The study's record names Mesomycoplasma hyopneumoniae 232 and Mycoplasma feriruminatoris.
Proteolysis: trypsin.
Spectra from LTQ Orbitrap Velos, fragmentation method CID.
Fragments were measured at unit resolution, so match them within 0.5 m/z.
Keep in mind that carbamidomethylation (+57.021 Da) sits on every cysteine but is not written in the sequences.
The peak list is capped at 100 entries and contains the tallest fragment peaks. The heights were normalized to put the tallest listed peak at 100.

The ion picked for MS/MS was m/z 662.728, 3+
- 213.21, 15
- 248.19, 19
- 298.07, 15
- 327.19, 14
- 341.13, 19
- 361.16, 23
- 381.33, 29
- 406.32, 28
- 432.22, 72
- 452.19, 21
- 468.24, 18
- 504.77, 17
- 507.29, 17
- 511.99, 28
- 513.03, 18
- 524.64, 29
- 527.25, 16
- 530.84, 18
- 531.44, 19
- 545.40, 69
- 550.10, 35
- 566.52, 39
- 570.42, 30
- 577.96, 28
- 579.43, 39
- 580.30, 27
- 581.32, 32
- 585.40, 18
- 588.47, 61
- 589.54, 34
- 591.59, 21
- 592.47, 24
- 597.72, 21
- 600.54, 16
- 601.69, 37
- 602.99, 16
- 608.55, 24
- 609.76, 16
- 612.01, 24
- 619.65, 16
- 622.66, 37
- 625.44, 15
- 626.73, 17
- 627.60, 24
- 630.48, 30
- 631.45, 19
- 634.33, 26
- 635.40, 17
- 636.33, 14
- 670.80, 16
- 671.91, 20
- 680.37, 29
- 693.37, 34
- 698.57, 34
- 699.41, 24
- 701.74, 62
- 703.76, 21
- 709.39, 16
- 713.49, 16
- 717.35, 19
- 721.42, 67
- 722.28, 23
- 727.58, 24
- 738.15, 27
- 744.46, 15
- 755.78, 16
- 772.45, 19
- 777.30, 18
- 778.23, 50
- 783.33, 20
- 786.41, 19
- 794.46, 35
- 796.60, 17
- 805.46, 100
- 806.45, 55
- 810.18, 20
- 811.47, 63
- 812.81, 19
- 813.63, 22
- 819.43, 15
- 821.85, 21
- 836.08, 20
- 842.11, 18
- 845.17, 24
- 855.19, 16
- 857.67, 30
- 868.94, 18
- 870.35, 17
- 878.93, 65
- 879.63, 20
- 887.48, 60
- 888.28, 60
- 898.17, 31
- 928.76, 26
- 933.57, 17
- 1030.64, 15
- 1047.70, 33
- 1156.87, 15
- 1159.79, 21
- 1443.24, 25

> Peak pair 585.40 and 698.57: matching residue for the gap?
The gap comes to 113.17. The residue that fits is leucine or isoleucine (L/I), residue mass 113.08.

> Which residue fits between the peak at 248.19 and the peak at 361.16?
With a residue mass of 113.08, leucine or isoleucine (L/I) matches the gap of 112.97.

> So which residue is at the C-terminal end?
Lysine, symbol K.

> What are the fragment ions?
248.19: y2 +TK
361.16: y3 +L
432.22: y4 +A
545.40: y5 +I
805.46: y7 +FL
933.57: y8 +Q
1047.70: y9 +N
524.64: y9 2+
588.47: y10 2+ +Q
701.74: y12 2+ +LL
794.46: y14 2+ +GE
887.48: y16 2+ +SV
213.21: b2 +IV
585.40: b6
698.57: b7 +L
811.47: b8 +L
591.59: b11 2+ +QNQ
721.42: b13 2+ +FL
778.23: b14 2+ +I
813.63: b15 2+ +A
870.35: b16 2+ +L
381.33: b4-H2O
680.37: b7-H2O
527.25: b10 2+ or y5-H2O
806.45: y7 iso1

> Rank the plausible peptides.
1. IVSVGELLQNQFLIALTK [firm]

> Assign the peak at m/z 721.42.
Ion: b13 2+. m/z: 721.42. Corresponds to the first 13 residues (IVSVGELLQNQFL), charge 2+.

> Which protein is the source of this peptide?
DNA-directed RNA polymerase subunit beta (rpoB, Q5ZZS1, Mesomycoplasma hyopneumoniae), residues 435 to 452.